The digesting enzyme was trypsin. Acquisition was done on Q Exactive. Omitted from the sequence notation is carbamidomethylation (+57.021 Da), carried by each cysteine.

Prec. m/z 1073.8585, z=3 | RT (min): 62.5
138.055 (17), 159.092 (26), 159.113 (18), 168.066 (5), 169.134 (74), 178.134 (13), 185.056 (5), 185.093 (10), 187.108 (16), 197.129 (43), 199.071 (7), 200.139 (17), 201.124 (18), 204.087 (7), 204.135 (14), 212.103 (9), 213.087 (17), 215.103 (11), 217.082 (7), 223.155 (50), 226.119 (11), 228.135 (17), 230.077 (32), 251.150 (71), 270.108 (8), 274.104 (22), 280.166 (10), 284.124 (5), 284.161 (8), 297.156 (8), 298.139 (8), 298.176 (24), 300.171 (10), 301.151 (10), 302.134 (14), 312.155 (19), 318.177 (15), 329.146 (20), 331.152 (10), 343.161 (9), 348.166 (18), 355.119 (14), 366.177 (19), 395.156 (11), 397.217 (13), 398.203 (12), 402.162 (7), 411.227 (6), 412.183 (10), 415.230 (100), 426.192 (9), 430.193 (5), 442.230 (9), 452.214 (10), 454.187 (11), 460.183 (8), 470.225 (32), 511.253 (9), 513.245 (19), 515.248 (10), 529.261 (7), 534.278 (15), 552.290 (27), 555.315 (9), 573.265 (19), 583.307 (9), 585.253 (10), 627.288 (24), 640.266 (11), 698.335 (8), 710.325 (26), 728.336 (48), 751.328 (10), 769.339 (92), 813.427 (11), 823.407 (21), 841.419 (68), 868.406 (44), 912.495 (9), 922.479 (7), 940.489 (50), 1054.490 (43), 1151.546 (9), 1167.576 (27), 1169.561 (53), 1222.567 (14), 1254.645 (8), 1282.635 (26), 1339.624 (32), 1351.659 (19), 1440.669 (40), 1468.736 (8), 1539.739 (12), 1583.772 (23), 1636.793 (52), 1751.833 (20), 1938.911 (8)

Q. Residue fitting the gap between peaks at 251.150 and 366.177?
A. The two peaks differ by 115.027; this matches aspartate (D), residue mass 115.027.

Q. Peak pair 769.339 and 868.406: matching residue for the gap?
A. The separation is 99.067, consistent with valine (V) at residue mass 99.068.

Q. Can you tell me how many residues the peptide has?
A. 29 residues in total.

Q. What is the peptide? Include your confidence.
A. HLDFNTLVDNISVDPVTGDLWVGCHPNGK
Assignment confidence: high, 99%
Competing matches: n/a

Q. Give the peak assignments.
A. 415.23 = y4, 769.34 = y7, 169.13 = int PV-CO, 251.15 = b2, 841.42 = b7, 1169.56 = b10, 1636.79 = y15, 223.16 = a2, 940.49 = b8, 728.34 = b6, 868.41 = y8, 1054.49 = y9, 197.13 = int PV, 1440.67 = y13, 470.23 = int PVTGD, 230.08 = int DN, 1339.62 = y12, 552.29 = y5, 1167.58 = y10, 710.33 = b6-H2O, 1282.64 = b11, 159.09 = immonium W, 298.18 = int PVT, 627.29 = b5, 1583.77 = b14, 274.10 = int TGD, 823.41 = b7-H2O, 329.15 = int VDN, 1751.83 = y16, 366.18 = b3, 312.16 = int VDP, 513.25 = b4, 1351.66 = b12-H2O, 201.12 = int IS, 348.17 = b3-H2O, 213.09 = int DP, 228.14 = int NI, 200.14 = int NI-CO, 187.11 = y2-NH3, 318.18 = y3, 204.14 = y2, 302.13 = int SVD, 355.12 = int GCH, 397.22 = y4-H2O, 398.20 = y4-NH3, 1539.74 = y14, 813.43 = a7, 454.19 = int VGCH, 215.10 = int VD, 280.17 = int PVT-H2O, 301.15 = y3-NH3, 185.09 = int DP-CO, 300.17 = int LW, 442.23 = int LVDN, 343.16 = int DNI, 426.19 = y8-NH3^2, 912.50 = a8, 583.31 = int PVTGDL, 1151.55 = b10-H2O, 212.10 = int PN, 1254.65 = a11, 1468.74 = b13, 922.48 = b8-H2O, 411.23 = int VDPV, 430.19 = int DNIS, 284.12 = int SVD-H2O

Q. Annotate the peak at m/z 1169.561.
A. mz=1169.561; ion=b10; description=the first 10 residues (HLDFNTLVDN), charge 1+